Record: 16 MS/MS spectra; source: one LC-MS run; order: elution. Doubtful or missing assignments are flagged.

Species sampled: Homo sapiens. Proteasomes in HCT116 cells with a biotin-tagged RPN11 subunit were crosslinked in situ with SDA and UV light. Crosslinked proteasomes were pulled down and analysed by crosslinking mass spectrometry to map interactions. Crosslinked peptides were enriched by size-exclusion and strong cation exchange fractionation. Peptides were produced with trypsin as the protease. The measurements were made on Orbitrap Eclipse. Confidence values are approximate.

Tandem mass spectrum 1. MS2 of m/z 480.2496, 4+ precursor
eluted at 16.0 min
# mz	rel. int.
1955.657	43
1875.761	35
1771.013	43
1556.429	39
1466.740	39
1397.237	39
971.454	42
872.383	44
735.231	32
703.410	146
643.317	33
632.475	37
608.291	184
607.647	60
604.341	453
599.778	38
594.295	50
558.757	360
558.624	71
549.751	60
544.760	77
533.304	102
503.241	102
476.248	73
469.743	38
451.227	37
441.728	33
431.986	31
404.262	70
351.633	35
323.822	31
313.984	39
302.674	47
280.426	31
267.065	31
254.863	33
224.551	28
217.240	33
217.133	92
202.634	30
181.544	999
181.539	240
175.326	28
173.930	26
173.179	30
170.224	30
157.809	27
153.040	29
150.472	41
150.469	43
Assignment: PFDNSSRPSQVVAETRK
Confidence in the match: probable, 90%
Precursor error: -0.6 ppm
Fragment ions: 404.262 y3+, 202.634 y3++, 533.304 y4+, 604.341 y5+, 302.674 y5++, 703.410 y6+, 558.624 y15+++, 607.647 y16+++, 558.757 b10++, 608.291 b11++, 549.751 b10-H2O++, 599.778 b11-NH3++, 217.133 a2+

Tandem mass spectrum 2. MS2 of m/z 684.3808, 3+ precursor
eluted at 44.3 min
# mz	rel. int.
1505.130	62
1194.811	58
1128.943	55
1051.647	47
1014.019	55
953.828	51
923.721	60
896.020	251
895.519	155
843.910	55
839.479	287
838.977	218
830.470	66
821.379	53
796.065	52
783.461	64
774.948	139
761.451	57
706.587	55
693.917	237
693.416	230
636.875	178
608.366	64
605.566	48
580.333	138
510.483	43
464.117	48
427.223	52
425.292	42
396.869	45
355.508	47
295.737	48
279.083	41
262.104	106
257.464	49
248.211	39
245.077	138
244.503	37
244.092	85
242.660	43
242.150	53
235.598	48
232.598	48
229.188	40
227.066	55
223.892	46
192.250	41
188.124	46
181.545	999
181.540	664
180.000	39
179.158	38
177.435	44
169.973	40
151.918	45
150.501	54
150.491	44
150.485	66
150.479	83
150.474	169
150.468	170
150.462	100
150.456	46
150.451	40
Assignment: VATGKLPINHQIIYQLQD
Confidence in the match: probable, 90%
Precursor error: -0.3 ppm
Fragment ions: 262.104 y2+, 580.333 b11++, 636.875 b12++, 693.416 b13++, 774.948 b14++, 838.977 b15++, 895.519 b16++, 244.092 y2-H2O+, 245.077 y2-NH3+, 830.470 b15-NH3++, 693.917 b13++ M+1, 839.479 b15++ M+1, 896.020 b16++ M+1

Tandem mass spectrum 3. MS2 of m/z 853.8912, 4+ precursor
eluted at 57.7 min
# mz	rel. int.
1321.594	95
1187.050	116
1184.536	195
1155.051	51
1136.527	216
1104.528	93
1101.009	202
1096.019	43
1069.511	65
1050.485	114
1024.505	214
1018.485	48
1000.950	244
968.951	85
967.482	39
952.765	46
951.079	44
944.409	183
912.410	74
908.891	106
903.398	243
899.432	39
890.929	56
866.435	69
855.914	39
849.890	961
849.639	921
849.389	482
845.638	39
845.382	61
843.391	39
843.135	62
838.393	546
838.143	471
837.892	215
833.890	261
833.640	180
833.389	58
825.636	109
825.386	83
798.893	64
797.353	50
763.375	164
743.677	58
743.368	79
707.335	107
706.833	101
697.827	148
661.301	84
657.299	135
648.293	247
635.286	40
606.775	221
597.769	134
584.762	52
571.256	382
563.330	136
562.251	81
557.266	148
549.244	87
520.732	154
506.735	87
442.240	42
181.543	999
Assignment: DAVRN(+0.98)SVC(+57.02)HTATVIANSFM(+15.99)HC(+57.02)GTTSDQFLR
Confidence in the match: confident, 98%
Precursor error: -1.1 ppm
Fragment ions: 563.330 y4+, 866.435 y7+, 967.482 y8+, 1024.505 y9+, 1184.536 y10+, 1321.594 y11+, 661.301 y11++, 908.891 y15++, 944.409 y16++, 1000.950 y17++, 1050.485 y18++, 1101.009 y19++, 1136.527 y20++, 1187.050 y21++, 952.765 y25+++, 442.240 b4+, 557.266 b5+, 743.368 b7+, 903.398 b8+, 520.732 b9++, 571.256 b10++, 606.775 b11++, 657.299 b12++, 706.833 b13++, 763.375 b14++, 798.893 b15++, 855.914 b16++, 899.432 b17++, 743.677 b20+++, 912.410 b25+++, 968.951 y17-CH4SO++, 1018.485 y18-CH4SO++, 1104.528 y20-CH4SO++, 1155.051 y21-CH4SO++, 562.251 b10-H2O++, 597.769 b11-H2O++, 648.293 b12-H2O++, 697.827 b13-H2O++, 837.892 p-CH4SO++++, 849.389 p-H2O++++, 849.639 p-NH3++++, 707.335 b13++ M+1, 838.143 p-CH4SO++++ M+1, 838.393 p-CH4SO++++ M+2, 849.890 p-NH3++++ M+1

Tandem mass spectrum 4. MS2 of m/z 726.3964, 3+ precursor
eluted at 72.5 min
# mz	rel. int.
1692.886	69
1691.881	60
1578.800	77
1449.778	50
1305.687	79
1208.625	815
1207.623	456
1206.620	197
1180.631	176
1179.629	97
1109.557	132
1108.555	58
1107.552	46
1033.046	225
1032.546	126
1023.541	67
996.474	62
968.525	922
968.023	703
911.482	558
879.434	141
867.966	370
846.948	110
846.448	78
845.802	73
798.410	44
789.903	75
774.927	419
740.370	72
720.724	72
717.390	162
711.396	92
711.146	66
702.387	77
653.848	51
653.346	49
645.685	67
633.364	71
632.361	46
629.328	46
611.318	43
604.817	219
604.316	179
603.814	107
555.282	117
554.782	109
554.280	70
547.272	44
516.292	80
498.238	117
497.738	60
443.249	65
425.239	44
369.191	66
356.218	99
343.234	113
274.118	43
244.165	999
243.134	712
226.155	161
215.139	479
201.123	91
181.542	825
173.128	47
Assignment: LELSWVGELTNGRHEIVPK
Confidence in the match: confident, 99%
Precursor error: +1.5 ppm
Fragment ions: 244.165 y2+, 343.234 y3+, 632.361 y11++, 1449.778 y13+, 774.927 y14++, 867.966 y15++, 911.482 y16++, 968.023 y17++, 645.685 y17+++, 1032.546 y18++, 243.134 b2+, 356.218 b3+, 443.249 b4+, 629.328 b5+, 226.155 y2-H2O+, 516.292 y9-H2O++, 1023.541 y18-H2O++, 425.239 b4-H2O+, 611.318 b5-H2O+, 215.139 a2+, 720.724 p-NH3+++, 173.128 int(LS-CO), 201.123 int(LS), 274.118 int(SW), 968.525 y17++ M+1, 1033.046 y18++ M+1

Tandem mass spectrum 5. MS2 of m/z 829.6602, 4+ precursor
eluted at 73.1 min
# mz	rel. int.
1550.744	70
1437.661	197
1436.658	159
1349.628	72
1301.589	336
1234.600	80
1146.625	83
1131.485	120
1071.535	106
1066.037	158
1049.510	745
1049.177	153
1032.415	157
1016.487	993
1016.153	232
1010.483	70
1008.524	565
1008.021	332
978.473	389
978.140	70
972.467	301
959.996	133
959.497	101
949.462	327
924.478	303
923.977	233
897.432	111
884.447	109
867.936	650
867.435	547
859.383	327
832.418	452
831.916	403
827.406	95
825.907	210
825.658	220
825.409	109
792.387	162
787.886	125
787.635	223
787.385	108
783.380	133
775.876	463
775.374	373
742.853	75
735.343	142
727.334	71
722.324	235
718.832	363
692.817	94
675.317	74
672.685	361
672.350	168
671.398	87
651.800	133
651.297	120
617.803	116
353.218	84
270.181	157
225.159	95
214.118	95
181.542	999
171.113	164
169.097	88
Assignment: GIVNSGVRNEC(+57.02)DPALALLSDYVLHNSNTMR
Confidence in the match: confident, 99%
Precursor error: -0.6 ppm
Fragment ions: 722.324 y6+, 859.383 y7+, 972.467 y8+, 1071.535 y9+, 1234.600 y10+, 617.803 y10++, 1349.628 y11+, 675.317 y11++, 1436.658 y12+, 718.832 y12++, 775.374 y13++, 831.916 y14++, 867.435 y15++, 923.977 y16++, 959.497 y17++, 1008.021 y18++, 672.350 y18+++, 978.140 y26+++, 1016.153 y27+++, 1049.177 y28+++, 171.113 b2+, 270.181 b3+, 1301.589 b12+, 651.297 b12++, 735.343 b14++, 827.406 b16++, 1008.524 b10-H2O+, 825.409 p-NH3++++, 169.097 int(PA), 214.118 int(VN), 353.218 int(PALA), 651.800 b12++ M+1, 672.685 y18+++ M+1, 775.876 y13++ M+1, 825.658 p-NH3++++ M+1, 825.907 p-NH3++++ M+2, 832.418 y14++ M+1, 867.936 y15++ M+1, 924.478 y16++ M+1, 959.996 y17++ M+1, 1437.661 y12+ M+1

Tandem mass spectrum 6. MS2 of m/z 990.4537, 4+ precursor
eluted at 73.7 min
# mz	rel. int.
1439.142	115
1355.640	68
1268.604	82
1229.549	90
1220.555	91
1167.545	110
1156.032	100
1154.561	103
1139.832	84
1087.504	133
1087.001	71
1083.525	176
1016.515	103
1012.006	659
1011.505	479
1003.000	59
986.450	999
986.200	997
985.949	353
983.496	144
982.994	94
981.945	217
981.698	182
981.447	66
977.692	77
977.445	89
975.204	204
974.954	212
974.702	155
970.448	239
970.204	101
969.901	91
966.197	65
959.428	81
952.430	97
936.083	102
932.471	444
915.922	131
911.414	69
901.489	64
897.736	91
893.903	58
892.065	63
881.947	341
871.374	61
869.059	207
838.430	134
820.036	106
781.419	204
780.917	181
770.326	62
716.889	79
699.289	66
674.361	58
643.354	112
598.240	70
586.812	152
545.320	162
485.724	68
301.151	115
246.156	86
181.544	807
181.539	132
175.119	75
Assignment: NSVC(+57.02)HTATVIANSFM(+15.99)HC(+47.98)GTTSDQFLRDNLEWLAR
Confidence in the match: probable, 85%
Could also be: anything else, unlikely, 15%
Precursor error: +0.6 ppm
Fragment ions: 175.119 y1+, 246.156 y2+, 545.320 y4+, 674.361 y5+, 901.489 y7+, 1016.515 y8+, 586.812 y9++, 643.354 y10++, 716.889 y11++, 780.917 y12++, 838.430 y13++, 881.947 y14++, 932.471 y15++, 982.994 y16++, 1011.505 y17++, 1087.001 y18++, 897.736 y22+++, 959.428 y24+++, 1087.504 y28+++, 301.151 b3+, 598.240 b5+, 699.289 b6+, 770.326 b7+, 871.374 b8+, 970.448 b9+, 485.724 b9++, 1083.525 b10+, 1154.561 b11+, 1268.604 b12+, 1355.640 b13+, 893.903 b16++, 1003.000 y17-NH3++, 952.430 b9-H2O+, 985.949 p-H2O++++, 986.200 p-NH3++++, 781.419 y12++ M+1, 983.496 y16++ M+1, 986.450 p-NH3++++ M+1, 1012.006 y17++ M+1

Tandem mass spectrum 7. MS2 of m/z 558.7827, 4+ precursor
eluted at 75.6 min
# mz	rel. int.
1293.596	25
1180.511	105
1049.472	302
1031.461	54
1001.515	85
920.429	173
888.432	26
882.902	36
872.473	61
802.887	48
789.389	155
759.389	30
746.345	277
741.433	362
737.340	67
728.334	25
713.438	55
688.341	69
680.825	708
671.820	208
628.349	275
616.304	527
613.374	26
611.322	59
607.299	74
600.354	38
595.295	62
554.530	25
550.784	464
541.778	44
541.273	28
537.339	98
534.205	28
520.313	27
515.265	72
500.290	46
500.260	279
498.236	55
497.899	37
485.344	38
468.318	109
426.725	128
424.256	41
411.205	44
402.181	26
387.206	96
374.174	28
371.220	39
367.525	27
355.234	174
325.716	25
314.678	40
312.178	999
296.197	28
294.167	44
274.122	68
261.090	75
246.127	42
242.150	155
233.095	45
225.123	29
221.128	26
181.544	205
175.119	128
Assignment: IQLLC(+57.02)LMEMTFTRPAN(+0.98)HR
Confidence in the match: confident, 99%
Precursor error: +0.2 ppm
Fragment ions: 175.119 y1+, 312.178 y2+, 595.295 y5+, 426.725 y7++, 500.260 y8++, 550.784 y9++, 367.525 y9+++, 616.304 y10++, 411.205 y10+++, 680.825 y11++, 746.345 y12++, 497.899 y12+++, 802.887 y13++, 882.902 y14++, 242.150 b2+, 355.234 b3+, 468.318 b4+, 628.349 b5+, 741.433 b6+, 872.473 b7+, 1001.515 b8+, 294.167 y2-H2O+, 541.778 y9-H2O++, 607.299 y10-H2O++, 671.820 y11-H2O++, 737.340 y12-H2O++, 225.123 b2-NH3+, 611.322 b5-NH3+, 600.354 a5+, 713.438 a6+, 554.530 p-NH3++++, 233.095 int(MT), 246.127 int(LC(+57.02)-CO), 261.090 int(ME), 274.122 int(LC(+57.02)), 374.174 int(LME), 387.206 int(LLC(+57.02)), 500.290 int(LLC(+57.02)L), 515.265 int(QLLC(+57.02)), 534.205 int(C(+57.02)LME), 498.236 y12+++ M+1

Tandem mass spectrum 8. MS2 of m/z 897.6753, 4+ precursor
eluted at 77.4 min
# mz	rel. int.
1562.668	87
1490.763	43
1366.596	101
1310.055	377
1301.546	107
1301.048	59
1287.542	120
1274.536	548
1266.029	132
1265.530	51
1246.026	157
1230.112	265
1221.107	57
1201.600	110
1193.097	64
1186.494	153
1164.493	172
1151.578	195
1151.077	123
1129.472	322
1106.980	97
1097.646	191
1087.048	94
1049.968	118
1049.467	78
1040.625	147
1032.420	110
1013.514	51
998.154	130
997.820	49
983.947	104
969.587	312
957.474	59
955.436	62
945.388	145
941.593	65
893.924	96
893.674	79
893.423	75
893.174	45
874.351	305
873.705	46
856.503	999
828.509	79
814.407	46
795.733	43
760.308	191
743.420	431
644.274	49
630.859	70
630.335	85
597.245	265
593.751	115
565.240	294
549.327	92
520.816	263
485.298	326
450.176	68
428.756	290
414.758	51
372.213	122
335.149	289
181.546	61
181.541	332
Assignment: ARSELLTTVSLASM(+15.99)QEESLLPEGEDTFLSESDS
Confidence in the match: unlikely, 30%
Could also be: anything else, likely, 70%
Fragment ions: 1129.472 y10+, 1186.494 y11+, 1201.600 b22++, 1230.112 b23++, 1193.097 b22-NH3++, 1221.107 b23-H2O++, 893.174 p-H2O++++, 893.423 p-NH3++++, 893.674 p-NH3++++ M+1, 893.924 p-NH3++++ M+2

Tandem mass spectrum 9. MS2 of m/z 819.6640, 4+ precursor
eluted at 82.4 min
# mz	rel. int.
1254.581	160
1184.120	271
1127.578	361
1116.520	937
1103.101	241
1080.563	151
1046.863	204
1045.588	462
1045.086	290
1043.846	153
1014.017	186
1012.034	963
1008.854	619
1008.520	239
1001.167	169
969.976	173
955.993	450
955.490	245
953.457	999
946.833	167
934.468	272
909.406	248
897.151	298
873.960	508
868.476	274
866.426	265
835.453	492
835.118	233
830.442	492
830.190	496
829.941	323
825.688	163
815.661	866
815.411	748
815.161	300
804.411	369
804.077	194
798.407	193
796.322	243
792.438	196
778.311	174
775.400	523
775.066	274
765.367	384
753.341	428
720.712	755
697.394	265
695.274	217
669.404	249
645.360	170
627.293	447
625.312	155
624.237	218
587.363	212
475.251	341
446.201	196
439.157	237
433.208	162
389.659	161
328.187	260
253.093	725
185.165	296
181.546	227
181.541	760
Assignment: HDADGQATLLNLLLRN(+0.98)YLHYSLYDQAEK
Confidence in the match: confident, 98%
Precursor error: +0.3 ppm
Fragment ions: 475.251 y4+, 753.341 y6+, 866.426 y7+, 953.457 y8+, 1116.520 y9+, 627.293 y10++, 765.367 y12++, 1014.017 y16++, 1127.578 y18++, 1184.120 y19++, 1008.520 y26+++, 1046.863 y27+++, 253.093 b2+, 439.157 b4+, 624.237 b6+, 695.274 b7+, 796.322 b8+, 909.406 b9+, 625.312 b12++, 873.960 b16++, 955.490 b17++, 1012.034 b18++, 1080.563 b19++, 720.712 b19+++, 775.066 b20+++, 804.077 b21+++, 934.468 b24+++, 1043.846 b27+++, 778.311 b8-H2O+, 389.659 b8-H2O++, 446.201 b9-H2O++, 815.161 p-H2O++++, 815.411 p-NH3++++, 775.400 b20+++ M+1, 804.411 b21+++ M+1, 815.661 p-NH3++++ M+1, 955.993 b17++ M+1, 1008.854 y26+++ M+1

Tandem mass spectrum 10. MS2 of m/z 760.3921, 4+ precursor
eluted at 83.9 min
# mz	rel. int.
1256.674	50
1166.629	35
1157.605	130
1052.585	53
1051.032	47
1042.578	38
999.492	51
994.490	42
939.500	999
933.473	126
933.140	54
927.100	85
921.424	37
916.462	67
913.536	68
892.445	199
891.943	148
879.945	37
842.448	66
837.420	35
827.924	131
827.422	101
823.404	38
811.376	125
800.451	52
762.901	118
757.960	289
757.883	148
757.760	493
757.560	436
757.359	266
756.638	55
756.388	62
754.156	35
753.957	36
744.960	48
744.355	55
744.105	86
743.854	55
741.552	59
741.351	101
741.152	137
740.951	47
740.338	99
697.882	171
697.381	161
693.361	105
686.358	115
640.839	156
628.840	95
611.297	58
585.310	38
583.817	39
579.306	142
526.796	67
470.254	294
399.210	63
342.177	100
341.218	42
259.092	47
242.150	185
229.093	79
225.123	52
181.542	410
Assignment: LQVTKETIEDVEEMLNNLPGVTSVHSR
Confidence in the match: confident, 99%
Precursor error: +0.1 ppm
Fragment ions: 399.210 y3+, 585.310 y5+, 686.358 y6+, 842.448 y8+, 939.500 y9+, 470.254 y9++, 1052.585 y10+, 526.796 y10++, 1166.629 y11+, 583.817 y11++, 640.839 y12++, 697.381 y13++, 762.901 y14++, 827.422 y15++, 891.943 y16++, 933.140 y25+++, 242.150 b2+, 341.218 b3+, 800.451 b7+, 913.536 b8+, 1042.578 b9+, 1157.605 b10+, 579.306 b10++, 1256.674 b11+, 628.840 b11++, 693.361 b12++, 757.883 b13++, 823.404 b14++, 879.945 b15++, 225.123 b2-NH3+, 229.093 int(NN), 259.092 int(EE), 342.177 int(LNN), 697.882 y13++ M+1, 827.924 y15++ M+1, 892.445 y16++ M+1, 933.473 y25+++ M+1

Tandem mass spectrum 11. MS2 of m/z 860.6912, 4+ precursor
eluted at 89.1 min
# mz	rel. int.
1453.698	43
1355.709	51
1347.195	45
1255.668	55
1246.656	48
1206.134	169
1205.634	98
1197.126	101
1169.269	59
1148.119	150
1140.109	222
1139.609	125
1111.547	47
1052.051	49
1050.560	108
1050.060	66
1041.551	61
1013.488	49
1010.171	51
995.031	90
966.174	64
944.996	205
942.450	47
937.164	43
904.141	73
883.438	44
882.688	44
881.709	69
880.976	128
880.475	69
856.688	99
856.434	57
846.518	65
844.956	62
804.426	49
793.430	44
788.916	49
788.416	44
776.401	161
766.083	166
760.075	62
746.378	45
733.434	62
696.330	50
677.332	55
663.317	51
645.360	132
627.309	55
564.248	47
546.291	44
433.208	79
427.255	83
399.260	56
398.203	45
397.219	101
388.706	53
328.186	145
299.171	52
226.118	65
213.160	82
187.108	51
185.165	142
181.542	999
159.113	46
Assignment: VIDVFAMPQSGTGVSVEAVDPVFQAKM(+15.99)LDMLK at M+1
Confidence in the match: unlikely, 25%
Could also be: VIDVFAMPQSGTGVSVEAVDPVFQAKMLDM(+15.99)LK at M+1, unlikely, 25%; anything else, possible, 50%
Fragment ions, assuming the first: 213.160 b2+, 328.186 b3+, 427.255 b4+, 645.360 b6+, 776.401 b7+, 185.165 a2+, 399.260 a4+

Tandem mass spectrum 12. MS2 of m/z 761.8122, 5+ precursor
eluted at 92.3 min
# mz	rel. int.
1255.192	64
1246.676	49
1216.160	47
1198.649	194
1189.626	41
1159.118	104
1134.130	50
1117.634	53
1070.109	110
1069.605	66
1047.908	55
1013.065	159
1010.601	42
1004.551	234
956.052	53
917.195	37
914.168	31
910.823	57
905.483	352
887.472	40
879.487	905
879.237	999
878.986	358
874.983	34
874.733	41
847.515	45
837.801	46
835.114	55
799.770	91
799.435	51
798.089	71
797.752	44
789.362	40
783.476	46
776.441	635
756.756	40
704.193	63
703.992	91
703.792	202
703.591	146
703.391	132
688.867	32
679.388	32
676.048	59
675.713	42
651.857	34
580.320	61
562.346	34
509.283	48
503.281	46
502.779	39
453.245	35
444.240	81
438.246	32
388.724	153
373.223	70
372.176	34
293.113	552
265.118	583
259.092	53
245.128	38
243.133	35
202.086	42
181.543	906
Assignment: YQ(+0.98)PFKPLSIGGIIILKDTSEDIEELVEPVAAHGPK
Confidence in the match: probable, 85%
Could also be: anything else, unlikely, 15%
Precursor error: +0.2 ppm
Fragment ions: 438.246 y4+, 509.283 y5+, 580.320 y6+, 679.388 y7+, 776.441 y8+, 388.724 y8++, 905.483 y9+, 453.245 y9++, 1004.551 y10+, 502.779 y10++, 1117.634 y11+, 1246.676 y12+, 835.114 y23+++, 910.823 y26+++, 703.391 y33^5, 293.113 b2+, 1189.626 b11+, 651.857 b12++, 1159.118 b21++, 887.472 y9-H2O+, 444.240 y9-H2O++, 265.118 a2+, 372.176 int(IEE), 373.223 int(PFK), 503.281 y10++ M+1, 703.591 y33^5 M+1, 703.792 y33^5 M+2, 703.992 y33^5 M+3

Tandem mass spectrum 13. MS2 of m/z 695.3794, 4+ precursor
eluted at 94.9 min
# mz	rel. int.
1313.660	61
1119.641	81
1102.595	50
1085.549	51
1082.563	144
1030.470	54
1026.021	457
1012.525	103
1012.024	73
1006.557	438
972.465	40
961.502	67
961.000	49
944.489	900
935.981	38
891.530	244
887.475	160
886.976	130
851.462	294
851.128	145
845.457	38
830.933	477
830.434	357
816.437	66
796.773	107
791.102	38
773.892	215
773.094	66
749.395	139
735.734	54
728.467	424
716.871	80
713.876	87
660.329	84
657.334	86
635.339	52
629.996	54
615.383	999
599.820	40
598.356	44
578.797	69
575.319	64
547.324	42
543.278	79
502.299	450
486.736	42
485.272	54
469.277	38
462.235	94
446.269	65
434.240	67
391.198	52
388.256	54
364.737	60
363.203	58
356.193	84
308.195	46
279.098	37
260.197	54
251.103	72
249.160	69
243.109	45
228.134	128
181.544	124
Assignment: GGLYALGLIHANHGGDIIDYLLNQLK
Confidence in the match: confident, 99%
Precursor error: +0.7 ppm
Fragment ions: 260.197 y2+, 388.256 y3+, 502.299 y4+, 615.383 y5+, 308.195 y5++, 728.467 y6+, 364.737 y6++, 891.530 y7+, 446.269 y7++, 1006.557 y8+, 1119.641 y9+, 961.000 y17++, 1102.595 y20++, 773.094 y21+++, 796.773 y22+++, 851.128 y23+++, 228.134 b3+, 391.198 b4+, 462.235 b5+, 575.319 b6+, 773.892 b16++, 830.434 b17++, 886.976 b18++, 944.489 b19++, 629.996 b19+++, 1026.021 b20++, 1082.563 b21++, 485.272 y4-NH3+, 598.356 y5-NH3+, 935.981 b19-NH3++, 363.203 a4+, 434.240 a5+, 547.324 a6+, 243.109 int(NQ), 251.103 int(DY-CO), 279.098 int(DY), 356.193 int(LNQ), 469.277 int(LLNQ), 830.933 b17++ M+1, 851.462 y23+++ M+1, 887.475 b18++ M+1, 961.502 y17++ M+1

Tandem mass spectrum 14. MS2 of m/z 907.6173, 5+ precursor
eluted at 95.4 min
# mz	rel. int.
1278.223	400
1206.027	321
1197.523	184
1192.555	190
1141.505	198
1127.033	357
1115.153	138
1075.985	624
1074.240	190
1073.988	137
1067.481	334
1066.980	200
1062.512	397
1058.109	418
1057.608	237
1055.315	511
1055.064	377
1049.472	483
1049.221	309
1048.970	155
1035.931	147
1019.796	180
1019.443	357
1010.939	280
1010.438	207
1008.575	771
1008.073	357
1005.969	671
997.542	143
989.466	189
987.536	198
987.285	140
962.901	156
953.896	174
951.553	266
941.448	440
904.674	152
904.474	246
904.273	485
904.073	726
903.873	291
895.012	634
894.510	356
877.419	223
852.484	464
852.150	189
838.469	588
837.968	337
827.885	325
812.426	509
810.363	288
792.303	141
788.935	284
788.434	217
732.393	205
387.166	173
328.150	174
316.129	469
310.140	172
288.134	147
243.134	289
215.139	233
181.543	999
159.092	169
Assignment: EIVPYNMAHNAEHEACDLLMEIEQVDMLEKDIDENAYAK
Confidence in the match: probable, 90%
Precursor error: +0.4 ppm
Fragment ions: 810.363 y7+, 827.885 y14++, 877.419 y15++, 941.448 y16++, 1005.969 y17++, 1062.512 y18++, 1127.033 y19++, 1192.555 y20++, 243.134 b2+, 962.901 b17++, 1019.443 b18++, 1075.985 b19++, 1141.505 b20++, 1206.027 b21++, 953.896 b17-H2O++, 1010.438 b18-H2O++, 1010.939 b18-NH3++, 1066.980 b19-H2O++, 1067.481 b19-NH3++, 1197.523 b21-NH3++, 215.139 a2+

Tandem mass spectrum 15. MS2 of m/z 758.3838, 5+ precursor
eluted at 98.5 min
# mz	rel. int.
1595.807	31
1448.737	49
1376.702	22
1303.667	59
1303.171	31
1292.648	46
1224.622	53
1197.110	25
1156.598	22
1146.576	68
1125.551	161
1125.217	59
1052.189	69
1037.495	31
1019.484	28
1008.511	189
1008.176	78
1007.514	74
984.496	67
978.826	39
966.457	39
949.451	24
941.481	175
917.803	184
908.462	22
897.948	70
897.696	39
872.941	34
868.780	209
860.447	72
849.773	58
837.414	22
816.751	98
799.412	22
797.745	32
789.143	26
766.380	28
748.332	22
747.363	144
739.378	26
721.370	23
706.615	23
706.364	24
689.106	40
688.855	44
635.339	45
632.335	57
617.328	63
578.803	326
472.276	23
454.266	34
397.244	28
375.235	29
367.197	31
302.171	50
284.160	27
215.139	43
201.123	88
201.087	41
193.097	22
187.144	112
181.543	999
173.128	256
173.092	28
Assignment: SLTLGYMAEAFGVGVEFIDQ(+0.98)ELSRFIAAGRLHC(+57.02)K at M+1
Confidence in the match: likely, 70%
Could also be: SLTLGYMAEAFGVGVEFIDQELSRFIAAGRLHC(+57.02)K at M+2, unlikely, 20%
Fragment ions, assuming the first: 721.370 y18+++, 201.123 b2+, 302.171 b3+, 472.276 b5+, 635.339 b6+, 766.380 b7+, 837.414 b8+, 966.457 b9+, 1037.495 b10+, 284.160 b3-H2O+, 397.244 b4-H2O+, 454.266 b5-H2O+, 617.328 b6-H2O+, 1019.484 b10-H2O+, 173.128 a2+

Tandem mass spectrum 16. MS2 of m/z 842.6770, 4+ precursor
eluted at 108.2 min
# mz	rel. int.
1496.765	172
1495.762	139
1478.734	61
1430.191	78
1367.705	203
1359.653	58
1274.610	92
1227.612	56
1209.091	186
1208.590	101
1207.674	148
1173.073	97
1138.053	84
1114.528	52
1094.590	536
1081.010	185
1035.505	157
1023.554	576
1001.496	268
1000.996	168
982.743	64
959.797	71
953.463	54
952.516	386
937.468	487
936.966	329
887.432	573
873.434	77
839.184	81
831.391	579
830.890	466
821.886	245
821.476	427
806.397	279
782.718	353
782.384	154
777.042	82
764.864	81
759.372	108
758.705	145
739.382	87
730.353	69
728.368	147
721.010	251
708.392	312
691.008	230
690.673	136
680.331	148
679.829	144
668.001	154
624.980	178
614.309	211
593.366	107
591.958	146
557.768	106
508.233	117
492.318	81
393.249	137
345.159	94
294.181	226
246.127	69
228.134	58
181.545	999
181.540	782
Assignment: no peptide assigned